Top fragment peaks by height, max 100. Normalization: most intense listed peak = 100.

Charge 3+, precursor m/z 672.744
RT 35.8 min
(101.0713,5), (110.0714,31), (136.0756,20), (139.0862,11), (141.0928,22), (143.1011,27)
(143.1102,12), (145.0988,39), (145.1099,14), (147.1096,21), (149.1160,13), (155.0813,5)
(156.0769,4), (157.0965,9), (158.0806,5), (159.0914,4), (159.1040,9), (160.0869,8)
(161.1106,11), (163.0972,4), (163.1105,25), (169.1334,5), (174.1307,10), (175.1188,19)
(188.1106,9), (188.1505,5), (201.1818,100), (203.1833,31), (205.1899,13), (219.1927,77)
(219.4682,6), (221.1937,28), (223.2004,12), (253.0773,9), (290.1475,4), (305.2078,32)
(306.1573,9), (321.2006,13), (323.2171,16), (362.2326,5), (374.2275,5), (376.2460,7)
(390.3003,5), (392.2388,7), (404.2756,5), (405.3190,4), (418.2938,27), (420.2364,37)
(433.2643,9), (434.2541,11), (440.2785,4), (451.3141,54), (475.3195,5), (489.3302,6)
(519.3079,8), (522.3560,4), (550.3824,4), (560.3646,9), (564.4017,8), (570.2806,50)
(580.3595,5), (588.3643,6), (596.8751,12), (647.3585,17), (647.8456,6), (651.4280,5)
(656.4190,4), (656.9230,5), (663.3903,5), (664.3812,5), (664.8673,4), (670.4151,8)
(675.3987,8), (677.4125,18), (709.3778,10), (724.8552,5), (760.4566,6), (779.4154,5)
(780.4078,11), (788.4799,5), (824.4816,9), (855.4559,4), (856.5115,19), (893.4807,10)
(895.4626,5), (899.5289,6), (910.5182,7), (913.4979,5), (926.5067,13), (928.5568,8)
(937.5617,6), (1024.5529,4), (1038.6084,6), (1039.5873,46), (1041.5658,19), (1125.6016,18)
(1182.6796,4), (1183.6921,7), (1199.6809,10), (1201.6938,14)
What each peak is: y1 451.3141, b1 420.2364, y3 677.4125, b3 647.3585, b5++ 596.8751, y4 824.4816, b6++ 670.4151, b2 519.3079, a1 392.2388, b4 760.4566, b5-NH3++ 588.3643, y2 580.3595, imm. Q 101.0713
Likeliest peptide: [+304.2054]-DVQIK[+304.2054]FPEK[+304.2054]
Conf.: 0.90
Chemical formula: C72[13C]21H154N21[15N]3O24 | Matched intensity: 14% | Bond coverage: 8 of 8 | Measured neutral mass: 2015.210 Da | Cleavage: one end was not made by the enzyme

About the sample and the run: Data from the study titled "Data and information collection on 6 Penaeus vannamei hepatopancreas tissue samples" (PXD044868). The sample was prepared from Penaeus vannamei. Experimental condition: material: hepatopancreas; treatment: white spot syndrome virus infection; time: 12 h post infection. Digestion was done with trypsin. Source instrument: Q Exactive HF.